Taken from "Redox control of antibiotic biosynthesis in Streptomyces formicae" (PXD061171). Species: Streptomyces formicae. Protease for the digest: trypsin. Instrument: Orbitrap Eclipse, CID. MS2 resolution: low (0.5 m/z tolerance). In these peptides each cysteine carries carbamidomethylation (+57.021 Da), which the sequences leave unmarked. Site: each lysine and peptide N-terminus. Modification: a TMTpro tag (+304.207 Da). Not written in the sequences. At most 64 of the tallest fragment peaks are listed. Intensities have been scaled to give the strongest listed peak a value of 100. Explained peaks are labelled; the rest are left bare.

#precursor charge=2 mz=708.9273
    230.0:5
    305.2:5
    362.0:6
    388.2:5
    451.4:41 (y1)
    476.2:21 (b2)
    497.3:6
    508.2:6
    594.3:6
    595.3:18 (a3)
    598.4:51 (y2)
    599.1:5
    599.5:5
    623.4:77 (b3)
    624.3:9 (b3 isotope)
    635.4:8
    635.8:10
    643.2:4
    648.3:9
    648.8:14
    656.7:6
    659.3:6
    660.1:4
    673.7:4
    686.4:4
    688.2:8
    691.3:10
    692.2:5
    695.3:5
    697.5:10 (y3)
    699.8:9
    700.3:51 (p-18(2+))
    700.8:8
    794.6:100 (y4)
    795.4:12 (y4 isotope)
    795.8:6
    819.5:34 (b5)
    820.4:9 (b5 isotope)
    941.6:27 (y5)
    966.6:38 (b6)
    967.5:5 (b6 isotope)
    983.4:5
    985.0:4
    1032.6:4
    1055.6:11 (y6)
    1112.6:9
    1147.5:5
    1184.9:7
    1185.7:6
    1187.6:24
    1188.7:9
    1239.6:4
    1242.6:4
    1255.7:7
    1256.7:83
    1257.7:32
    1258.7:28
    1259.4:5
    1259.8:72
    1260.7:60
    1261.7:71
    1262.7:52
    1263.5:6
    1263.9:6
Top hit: GNFPVFK, confident, 99%
Modified residues: only the fixed ones | Calculated monoisotopic mass: 1415.8422 Da | Precursor mass error: -1.5 ppm | Share of listed intensity explained: 43% | Cleavages seen: 6 of 6 | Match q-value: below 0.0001 | Source protein: Leucine--tRNA ligase (leuS, A0A291Q861) | Position in protein: 259-265 | Taxon: Streptomyces formicae | Order not fixed by the main ion series: none